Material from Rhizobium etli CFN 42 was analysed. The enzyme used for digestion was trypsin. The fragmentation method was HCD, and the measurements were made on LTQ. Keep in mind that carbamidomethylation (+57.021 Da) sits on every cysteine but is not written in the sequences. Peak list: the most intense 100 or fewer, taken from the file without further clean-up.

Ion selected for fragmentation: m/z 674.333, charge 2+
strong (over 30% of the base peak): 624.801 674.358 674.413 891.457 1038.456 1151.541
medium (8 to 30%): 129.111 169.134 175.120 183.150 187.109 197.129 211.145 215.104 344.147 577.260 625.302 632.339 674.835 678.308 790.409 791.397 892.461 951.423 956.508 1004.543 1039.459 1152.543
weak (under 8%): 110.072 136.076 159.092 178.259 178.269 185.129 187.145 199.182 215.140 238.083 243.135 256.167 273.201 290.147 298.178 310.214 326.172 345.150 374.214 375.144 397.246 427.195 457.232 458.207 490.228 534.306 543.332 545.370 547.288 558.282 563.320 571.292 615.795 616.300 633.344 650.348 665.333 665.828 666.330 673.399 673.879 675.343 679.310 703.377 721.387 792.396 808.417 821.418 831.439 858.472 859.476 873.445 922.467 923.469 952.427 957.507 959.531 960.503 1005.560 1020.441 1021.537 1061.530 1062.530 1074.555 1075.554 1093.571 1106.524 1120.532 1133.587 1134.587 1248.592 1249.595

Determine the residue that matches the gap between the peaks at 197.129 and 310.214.
The step is 113.085; leucine or isoleucine (L/I) has residue mass 113.084 and matches it.

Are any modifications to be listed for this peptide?
No, none to report.

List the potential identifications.
1. VPLSCLTSAEDR (0.99)

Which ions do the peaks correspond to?
175.120 is y1, 290.147 is y2, 490.228 is y4, 577.260 is y5, 678.308 is y6, 791.397 is y7, 951.423 is y8, 1038.456 is y9, 1151.541 is y10, 1248.592 is y11, 624.801 is y11++, 197.129 is b2, 310.214 is b3, 397.246 is b4, 1020.441 is y9-H2O, 615.795 is y11-H2O++, 169.134 is a2, 665.333 is parent-H2O++, 665.828 is parent-NH3++, 183.150 is int PL-CO, 187.145 is int LT-CO, 211.145 is int PL, 215.140 is int LT, 298.178 is int PLS, 458.207 is int PLSC, 571.292 is int PLSCL, 616.300 is y11-H2O++ 13C, 625.302 is y11++ 13C, 666.330 is parent-NH3++ 13C, 679.310 is y6 13C, 792.396 is y7 13C, 952.427 is y8 13C, 1039.459 is y9 13C, 1152.543 is y10 13C, 1249.595 is y11 13C

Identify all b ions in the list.
b2, b3 and b4.